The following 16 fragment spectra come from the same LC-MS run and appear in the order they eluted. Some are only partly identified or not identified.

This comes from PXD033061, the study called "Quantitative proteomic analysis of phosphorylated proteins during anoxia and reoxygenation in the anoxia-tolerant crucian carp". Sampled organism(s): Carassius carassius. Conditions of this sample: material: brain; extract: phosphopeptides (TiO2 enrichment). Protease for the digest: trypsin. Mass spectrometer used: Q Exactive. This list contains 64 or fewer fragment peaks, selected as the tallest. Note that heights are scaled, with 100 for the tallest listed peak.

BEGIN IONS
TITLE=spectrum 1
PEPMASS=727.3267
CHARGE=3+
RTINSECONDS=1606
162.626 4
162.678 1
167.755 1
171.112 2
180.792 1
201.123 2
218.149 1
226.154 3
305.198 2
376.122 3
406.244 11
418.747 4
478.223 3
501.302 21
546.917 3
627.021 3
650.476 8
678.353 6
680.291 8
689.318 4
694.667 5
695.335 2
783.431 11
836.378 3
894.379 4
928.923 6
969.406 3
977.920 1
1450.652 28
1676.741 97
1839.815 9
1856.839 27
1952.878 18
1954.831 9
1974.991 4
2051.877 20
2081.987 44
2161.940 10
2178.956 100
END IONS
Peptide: none found

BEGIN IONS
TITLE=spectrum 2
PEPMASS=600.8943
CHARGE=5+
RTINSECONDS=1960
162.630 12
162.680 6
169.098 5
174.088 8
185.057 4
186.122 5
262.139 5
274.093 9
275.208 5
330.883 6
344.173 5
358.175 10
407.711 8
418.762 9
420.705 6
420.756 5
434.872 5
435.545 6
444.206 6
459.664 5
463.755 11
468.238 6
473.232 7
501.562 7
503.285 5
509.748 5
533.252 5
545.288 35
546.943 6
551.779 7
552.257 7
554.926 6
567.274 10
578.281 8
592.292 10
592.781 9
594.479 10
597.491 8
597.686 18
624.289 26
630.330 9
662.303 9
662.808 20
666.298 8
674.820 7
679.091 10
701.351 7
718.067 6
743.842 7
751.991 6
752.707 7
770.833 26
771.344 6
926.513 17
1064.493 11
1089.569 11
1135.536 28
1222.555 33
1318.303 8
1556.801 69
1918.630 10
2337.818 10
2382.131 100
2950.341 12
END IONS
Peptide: none found

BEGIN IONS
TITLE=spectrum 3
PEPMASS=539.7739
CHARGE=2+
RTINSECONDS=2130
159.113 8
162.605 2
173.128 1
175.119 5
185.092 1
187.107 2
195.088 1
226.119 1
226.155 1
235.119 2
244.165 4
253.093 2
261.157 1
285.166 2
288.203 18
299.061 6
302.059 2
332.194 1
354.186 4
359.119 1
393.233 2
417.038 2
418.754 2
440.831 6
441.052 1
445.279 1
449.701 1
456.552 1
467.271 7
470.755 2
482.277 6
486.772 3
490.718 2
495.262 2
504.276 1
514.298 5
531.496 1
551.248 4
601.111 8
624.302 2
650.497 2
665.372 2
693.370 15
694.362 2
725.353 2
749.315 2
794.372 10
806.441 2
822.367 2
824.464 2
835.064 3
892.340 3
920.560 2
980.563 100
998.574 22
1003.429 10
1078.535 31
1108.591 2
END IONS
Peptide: RQS[Phospho]IPELR (confidence 0.95)
Precursor error: +0.0 ppm; Share of listed intensity explained: 29%
Labelled peaks: 175.119 is y1, 288.203 is y2, 514.298 is y4, 794.372 is y6, 285.166 is b2, 824.464 is y7-H3PO4, 354.186 is b3-H3PO4, 467.271 is b4-H3PO4, 693.370 is b6-H3PO4, 1078.535 is precursor

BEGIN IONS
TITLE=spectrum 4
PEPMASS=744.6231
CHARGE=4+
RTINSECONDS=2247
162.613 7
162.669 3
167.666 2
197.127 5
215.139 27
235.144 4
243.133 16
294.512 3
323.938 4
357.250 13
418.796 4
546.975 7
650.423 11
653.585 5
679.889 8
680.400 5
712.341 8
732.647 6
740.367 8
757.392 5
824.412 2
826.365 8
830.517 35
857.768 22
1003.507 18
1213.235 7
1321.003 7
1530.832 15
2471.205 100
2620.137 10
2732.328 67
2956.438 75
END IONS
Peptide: ELYVSDKHGSDVDGDGSQQKPFKTPLK (confidence 0.60); else other (confidence 0.40)
Labelled peaks: 357.250 is y3, 830.517 is y7, 679.889 is y12++, 1530.832 is y14, 2471.205 is y23, 824.412 is y23+++, 243.133 is b2, 757.392 is y14-NH3++, 215.139 is a2, 740.367 is precursor-NH3++++

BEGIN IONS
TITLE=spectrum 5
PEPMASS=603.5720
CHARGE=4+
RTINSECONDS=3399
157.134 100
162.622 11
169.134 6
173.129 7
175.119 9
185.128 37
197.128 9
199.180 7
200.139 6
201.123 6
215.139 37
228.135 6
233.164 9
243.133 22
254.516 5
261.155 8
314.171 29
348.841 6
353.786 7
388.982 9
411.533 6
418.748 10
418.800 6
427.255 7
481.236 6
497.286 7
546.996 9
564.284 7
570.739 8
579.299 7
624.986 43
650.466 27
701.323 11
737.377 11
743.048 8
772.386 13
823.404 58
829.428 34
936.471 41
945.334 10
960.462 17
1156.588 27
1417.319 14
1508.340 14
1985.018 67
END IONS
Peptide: unknown

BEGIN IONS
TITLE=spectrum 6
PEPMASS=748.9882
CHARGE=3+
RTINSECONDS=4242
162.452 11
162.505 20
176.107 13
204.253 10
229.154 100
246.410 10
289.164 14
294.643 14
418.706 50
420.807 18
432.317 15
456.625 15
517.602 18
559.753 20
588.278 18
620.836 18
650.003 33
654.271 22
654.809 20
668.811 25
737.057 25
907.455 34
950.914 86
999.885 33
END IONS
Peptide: unknown

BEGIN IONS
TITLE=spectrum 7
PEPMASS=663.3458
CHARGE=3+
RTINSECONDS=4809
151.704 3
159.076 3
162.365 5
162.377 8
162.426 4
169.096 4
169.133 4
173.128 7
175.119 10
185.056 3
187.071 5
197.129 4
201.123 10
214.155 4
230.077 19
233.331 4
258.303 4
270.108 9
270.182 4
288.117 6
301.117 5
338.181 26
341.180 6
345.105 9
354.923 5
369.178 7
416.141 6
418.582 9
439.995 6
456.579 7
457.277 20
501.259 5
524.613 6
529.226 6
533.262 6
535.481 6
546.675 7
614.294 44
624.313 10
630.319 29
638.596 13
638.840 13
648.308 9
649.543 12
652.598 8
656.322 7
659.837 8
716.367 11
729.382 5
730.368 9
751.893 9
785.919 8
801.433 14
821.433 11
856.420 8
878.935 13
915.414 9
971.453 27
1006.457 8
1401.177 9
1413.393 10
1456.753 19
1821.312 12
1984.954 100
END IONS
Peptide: unknown

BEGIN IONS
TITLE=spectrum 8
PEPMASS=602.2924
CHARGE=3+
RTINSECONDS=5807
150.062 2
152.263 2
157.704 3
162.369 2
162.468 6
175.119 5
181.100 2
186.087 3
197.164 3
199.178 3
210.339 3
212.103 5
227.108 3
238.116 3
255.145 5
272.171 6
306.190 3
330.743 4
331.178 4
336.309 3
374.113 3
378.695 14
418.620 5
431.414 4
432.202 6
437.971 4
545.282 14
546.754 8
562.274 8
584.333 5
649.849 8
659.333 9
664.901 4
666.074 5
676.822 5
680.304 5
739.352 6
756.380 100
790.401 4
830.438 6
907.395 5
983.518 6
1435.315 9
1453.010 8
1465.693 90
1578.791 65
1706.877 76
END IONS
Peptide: no peptide assigned

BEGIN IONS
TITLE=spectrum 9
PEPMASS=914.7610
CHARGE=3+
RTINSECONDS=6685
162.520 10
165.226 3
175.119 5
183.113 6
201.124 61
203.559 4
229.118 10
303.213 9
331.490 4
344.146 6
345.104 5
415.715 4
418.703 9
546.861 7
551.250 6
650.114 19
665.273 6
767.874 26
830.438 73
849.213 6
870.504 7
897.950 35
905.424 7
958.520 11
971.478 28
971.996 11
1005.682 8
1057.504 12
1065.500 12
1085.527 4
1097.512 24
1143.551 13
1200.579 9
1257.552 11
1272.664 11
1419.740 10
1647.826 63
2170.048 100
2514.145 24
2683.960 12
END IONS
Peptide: unassigned

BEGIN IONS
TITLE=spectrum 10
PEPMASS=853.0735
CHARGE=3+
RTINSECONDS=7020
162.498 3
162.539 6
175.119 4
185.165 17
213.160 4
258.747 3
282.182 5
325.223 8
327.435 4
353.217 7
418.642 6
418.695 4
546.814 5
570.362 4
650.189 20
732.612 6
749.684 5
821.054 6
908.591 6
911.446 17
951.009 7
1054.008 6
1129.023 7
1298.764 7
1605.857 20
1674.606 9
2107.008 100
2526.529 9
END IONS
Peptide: unknown

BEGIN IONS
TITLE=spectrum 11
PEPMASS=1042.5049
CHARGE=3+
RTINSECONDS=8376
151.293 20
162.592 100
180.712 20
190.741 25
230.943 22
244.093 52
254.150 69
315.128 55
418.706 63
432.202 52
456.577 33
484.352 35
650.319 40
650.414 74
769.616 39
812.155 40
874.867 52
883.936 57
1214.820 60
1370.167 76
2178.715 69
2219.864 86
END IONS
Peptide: no confident match

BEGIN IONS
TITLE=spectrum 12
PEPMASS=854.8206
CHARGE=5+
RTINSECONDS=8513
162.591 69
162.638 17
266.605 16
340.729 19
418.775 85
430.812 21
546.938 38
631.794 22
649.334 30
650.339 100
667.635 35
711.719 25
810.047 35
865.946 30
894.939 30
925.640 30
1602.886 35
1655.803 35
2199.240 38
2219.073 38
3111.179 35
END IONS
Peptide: no reliable match

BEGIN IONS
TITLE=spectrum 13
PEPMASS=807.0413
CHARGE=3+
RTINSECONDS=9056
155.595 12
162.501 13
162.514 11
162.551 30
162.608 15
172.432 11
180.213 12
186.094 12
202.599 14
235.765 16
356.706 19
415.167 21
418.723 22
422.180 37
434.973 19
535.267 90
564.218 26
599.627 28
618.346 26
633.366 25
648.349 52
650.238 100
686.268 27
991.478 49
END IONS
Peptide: NNWELSDEPETLDDILISC[Carbamidomethyl]R (confidence 0.90)
Precursor error: +0.5 ppm; Share of listed intensity explained: 36%
Labelled peaks: 422.180 is y3, 535.267 is y4, 648.349 is y5, 991.478 is y8, 415.167 is b3

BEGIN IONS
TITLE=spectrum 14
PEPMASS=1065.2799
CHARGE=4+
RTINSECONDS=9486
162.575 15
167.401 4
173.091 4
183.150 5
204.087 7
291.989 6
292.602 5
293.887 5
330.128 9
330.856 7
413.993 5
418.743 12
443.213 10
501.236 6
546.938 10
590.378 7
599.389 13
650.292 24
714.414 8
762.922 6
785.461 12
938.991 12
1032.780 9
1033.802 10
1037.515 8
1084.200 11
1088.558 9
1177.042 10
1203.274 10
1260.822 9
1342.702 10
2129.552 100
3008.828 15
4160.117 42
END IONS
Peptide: unassigned

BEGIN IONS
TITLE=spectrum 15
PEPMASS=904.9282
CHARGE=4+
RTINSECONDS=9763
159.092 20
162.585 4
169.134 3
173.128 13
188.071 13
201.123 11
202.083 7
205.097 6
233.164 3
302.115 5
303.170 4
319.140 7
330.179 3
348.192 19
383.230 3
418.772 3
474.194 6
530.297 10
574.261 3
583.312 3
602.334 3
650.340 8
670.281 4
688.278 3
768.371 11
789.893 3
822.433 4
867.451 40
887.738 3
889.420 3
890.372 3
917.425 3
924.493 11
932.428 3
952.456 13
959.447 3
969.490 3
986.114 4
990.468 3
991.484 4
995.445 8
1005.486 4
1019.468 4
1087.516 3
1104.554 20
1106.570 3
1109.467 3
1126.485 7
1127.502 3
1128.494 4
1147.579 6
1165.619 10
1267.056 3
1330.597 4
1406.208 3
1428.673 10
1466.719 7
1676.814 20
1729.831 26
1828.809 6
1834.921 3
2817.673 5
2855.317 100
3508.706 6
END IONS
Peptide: unassigned

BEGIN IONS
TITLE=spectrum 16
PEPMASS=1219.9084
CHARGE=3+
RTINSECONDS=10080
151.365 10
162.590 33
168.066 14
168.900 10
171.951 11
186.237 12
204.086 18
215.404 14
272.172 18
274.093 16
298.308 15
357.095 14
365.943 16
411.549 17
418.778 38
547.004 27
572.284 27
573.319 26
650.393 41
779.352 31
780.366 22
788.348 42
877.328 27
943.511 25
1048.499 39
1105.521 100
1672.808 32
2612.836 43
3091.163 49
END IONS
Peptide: HLS[Phospho]C[Carbamidomethyl]DLAPNENVQELAVELVQLGFISEGDQPR (confidence 0.60); else other (confidence 0.40)
Labelled peaks: 272.172 is y2, 572.284 is y5, 788.348 is y7, 1048.499 is y9, 1105.521 is y10, 877.328 is b7, 779.352 is b7-H3PO4